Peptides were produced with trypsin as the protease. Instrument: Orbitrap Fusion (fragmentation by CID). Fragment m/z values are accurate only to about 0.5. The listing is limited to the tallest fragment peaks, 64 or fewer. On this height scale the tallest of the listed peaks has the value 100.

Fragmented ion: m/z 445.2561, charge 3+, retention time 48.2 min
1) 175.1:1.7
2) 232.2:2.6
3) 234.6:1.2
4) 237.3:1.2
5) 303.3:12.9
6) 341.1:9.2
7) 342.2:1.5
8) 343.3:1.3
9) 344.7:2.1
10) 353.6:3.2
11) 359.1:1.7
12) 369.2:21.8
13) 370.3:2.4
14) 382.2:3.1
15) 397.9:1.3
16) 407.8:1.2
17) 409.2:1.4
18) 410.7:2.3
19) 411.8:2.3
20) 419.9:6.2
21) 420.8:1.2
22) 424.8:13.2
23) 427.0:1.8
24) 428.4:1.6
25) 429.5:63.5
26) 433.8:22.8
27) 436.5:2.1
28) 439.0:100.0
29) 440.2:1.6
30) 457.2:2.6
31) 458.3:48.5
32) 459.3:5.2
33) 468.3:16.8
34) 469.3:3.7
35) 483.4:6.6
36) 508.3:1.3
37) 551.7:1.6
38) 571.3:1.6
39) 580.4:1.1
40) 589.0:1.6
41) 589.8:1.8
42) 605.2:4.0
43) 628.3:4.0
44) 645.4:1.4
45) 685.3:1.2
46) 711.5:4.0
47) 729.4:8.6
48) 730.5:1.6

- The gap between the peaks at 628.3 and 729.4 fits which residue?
  The difference is 101.1, which corresponds to threonine (T), residue mass 101.0.

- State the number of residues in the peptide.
  Its length is 10 residues.

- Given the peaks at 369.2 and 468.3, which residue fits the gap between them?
  Measured gap 99.1 versus residue mass 99.1: a match to valine (V).

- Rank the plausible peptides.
  [TMT6plex]-IDIGTHVHGR, probability 99%

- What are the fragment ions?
  232.2	y2
303.3	y5++
344.7	y6-H2O++
353.6	y6++
369.2	y3
370.3	y3 isotope
382.2	y7++
424.8	b6-H2O++
433.8	b6++
439.0	y8++
458.3	b2
459.3	b2 isotope
468.3	y4
469.3	y4 isotope
483.4	b7++
605.2	y5
628.3	b4
729.4	b5
730.5	b5 isotope

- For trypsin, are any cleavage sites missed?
  There are none.

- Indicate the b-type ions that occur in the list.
  b2, b4, b5, b6 and b7.

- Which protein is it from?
  Methionine aminopeptidase 2 (PAPYR_4890, A0ABQ8UIP8), residues 246 to 255.

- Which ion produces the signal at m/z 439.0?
  The signal at m/z 439.0 corresponds to y8++, namely the last 8 residues (IGTHVHGR), charge 2+.